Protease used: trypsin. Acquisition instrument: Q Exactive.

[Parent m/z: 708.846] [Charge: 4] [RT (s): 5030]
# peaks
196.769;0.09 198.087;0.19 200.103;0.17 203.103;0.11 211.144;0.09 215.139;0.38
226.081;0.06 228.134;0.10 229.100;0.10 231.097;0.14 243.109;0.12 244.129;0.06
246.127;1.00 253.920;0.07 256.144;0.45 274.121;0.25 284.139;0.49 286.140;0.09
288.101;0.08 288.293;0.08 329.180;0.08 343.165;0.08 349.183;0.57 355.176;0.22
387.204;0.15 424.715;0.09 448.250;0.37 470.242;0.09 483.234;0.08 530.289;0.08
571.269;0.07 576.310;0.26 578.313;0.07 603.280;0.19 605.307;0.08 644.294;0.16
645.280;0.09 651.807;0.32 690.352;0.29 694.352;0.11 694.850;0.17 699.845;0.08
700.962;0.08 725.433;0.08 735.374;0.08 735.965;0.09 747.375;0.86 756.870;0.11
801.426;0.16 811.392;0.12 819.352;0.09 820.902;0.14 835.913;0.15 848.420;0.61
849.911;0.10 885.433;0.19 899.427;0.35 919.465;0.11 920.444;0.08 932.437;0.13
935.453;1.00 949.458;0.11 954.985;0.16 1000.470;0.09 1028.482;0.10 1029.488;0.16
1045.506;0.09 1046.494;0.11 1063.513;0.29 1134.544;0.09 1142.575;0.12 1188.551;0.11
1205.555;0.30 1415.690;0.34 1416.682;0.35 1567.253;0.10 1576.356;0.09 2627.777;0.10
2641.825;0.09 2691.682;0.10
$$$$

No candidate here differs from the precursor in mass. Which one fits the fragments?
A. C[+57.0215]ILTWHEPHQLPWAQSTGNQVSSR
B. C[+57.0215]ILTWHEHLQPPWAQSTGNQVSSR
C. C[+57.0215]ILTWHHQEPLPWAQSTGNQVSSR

C - C[+57.0215]ILTWHHQEPLPWAQSTGNQVSSR. b and y ions with a match: 19 for A, 18 for B and 21 for C.

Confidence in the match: 0.99
Identified fragments: 349.18 -> y3, 448.25 -> y4, 576.31 -> y5, 690.35 -> y6, 747.38 -> y7, 848.42 -> y8, 424.72 -> y8++, 935.45 -> y9, 1063.51 -> y10, 1134.54 -> y11, 274.12 -> b2, 387.20 -> b3, 811.39 -> b6, 1205.56 -> b9, 603.28 -> b9++, 651.81 -> b10++, 1415.69 -> b11, 756.87 -> b12++, 849.91 -> b13++, 885.43 -> b14++, 949.46 -> b15++, 1045.51 -> y10-H2O, 1046.49 -> y10-NH3, 470.24 -> b4-H2O, 246.13 -> a2, 1416.68 -> parent++, 200.10 -> int(AQ), 211.14 -> int(PL), 215.14 -> int(LT), 228.13 -> int(QV), 243.11 -> int(NQ), 256.14 -> int(PW-CO), 284.14 -> int(PW), 355.18 -> int(PWA), 483.23 -> int(PWAQ)